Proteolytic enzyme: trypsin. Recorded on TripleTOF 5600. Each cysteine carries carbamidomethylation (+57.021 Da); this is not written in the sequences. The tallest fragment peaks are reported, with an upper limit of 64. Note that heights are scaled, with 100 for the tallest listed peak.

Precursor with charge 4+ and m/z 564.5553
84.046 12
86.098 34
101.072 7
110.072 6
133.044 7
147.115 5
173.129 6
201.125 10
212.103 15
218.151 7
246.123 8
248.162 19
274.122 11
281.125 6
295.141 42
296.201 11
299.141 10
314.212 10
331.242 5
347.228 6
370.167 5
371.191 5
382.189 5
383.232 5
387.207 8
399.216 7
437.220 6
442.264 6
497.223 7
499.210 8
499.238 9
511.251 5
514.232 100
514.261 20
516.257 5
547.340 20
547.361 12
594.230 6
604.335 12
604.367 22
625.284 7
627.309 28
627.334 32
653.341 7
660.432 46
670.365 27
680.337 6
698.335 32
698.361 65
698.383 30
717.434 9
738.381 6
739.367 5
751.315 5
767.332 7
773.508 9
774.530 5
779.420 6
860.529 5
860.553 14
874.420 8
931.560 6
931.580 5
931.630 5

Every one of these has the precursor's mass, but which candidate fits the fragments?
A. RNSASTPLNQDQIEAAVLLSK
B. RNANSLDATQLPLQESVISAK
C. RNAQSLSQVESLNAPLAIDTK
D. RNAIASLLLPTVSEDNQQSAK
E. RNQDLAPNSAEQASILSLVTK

RNQDLAPNSAEQASILSLVTK, labeled E.

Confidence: 99%
Identified fragments: Imm-E-H2O = 84.046 | Imm-L/I = 86.098 | Imm-Q = 101.072 | y1 = 147.115 | int SI-CO = 173.129 | int SI = 201.125 | int PN = 212.103 | y2 = 248.162 | y3 = 347.228 | b3-NH3 = 382.189 | b3 = 399.216 | b4 = 514.232 | y5 = 547.340 | b5 = 627.309 | y6 = 660.432 | a6 = 670.365 | b6-H2O = 680.337 | b13++ = 698.335 | b6 = 698.361 | y7 = 773.508 | y15++ = 779.420 | y8 = 860.553 | y9 = 931.580